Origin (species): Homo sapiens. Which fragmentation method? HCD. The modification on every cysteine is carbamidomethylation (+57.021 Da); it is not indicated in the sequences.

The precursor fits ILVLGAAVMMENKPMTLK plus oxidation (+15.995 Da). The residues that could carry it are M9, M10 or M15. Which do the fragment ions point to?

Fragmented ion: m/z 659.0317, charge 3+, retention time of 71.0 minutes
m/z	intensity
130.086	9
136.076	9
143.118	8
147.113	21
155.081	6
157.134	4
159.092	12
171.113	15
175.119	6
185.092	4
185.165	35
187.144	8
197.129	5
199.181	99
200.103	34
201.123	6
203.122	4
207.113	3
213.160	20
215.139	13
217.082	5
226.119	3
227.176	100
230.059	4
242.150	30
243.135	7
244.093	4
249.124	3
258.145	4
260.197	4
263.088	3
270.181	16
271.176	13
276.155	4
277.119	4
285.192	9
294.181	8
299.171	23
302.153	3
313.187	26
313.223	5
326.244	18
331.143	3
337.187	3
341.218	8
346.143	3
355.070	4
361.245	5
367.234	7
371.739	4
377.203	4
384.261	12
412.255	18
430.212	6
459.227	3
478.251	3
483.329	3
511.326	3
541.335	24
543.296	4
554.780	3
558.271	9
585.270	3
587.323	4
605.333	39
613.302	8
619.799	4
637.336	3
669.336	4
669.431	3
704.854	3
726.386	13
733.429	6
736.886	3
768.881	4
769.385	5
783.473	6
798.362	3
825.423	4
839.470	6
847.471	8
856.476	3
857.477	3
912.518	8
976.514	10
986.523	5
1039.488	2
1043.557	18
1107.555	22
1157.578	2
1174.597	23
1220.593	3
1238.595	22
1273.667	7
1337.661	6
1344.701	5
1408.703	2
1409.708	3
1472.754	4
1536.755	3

The ions y5 at 605.333, y7 at 847.471 and y8 at 976.514 fit M15 and not M10. Placement on M15 fits y5 at 605.333, y8 at 976.514 and y9 at 1107.555; placement on M9 does not. ILVLGAAVMMENKPM(+15.99)TLK, modified at M15.

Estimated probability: 99%
Ions assigned: 130.086 = y1-NH3; 147.113 = y1; 199.181 = a2; 200.103 = internal GAA; 227.176 = b2; 242.150 = internal LGA; 260.197 = y2; 270.181 = internal VLG; 299.171 = internal GAAV; 302.153 = internal AVM; 313.187 = internal LGAA; 326.244 = b3; 341.218 = internal VLGA; 346.143 = internal PM(+15.99)T; 361.245 = y3; 459.227 = internal PM(+15.99)TL; 541.335 = y5-CH4SO; 587.323 = y5-H2O; 605.333 = y5; 619.799 = y10^2+; 637.336 = y11-CH4SO^2+; 669.336 = y11^2+; 669.431 = y6-CH4SO; 704.854 = y12^2+; 733.429 = y6; 736.886 = y14-CH4SO^2+; 768.881 = y14^2+; 769.385 = y14^2+ 13C; 783.473 = y7-CH4SO; 825.423 = y15^2+; 847.471 = y7; 912.518 = y8-CH4SO; 976.514 = y8; 1043.557 = y9-CH4SO; 1107.555 = y9; 1174.597 = y10-CH4SO; 1220.593 = y10-H2O; 1238.595 = y10; 1273.667 = y11-CH4SO; 1337.661 = y11; 1344.701 = y12-CH4SO; 1408.703 = y12; 1409.708 = y12 13C; 1472.754 = y14-CH4SO; 1536.755 = y14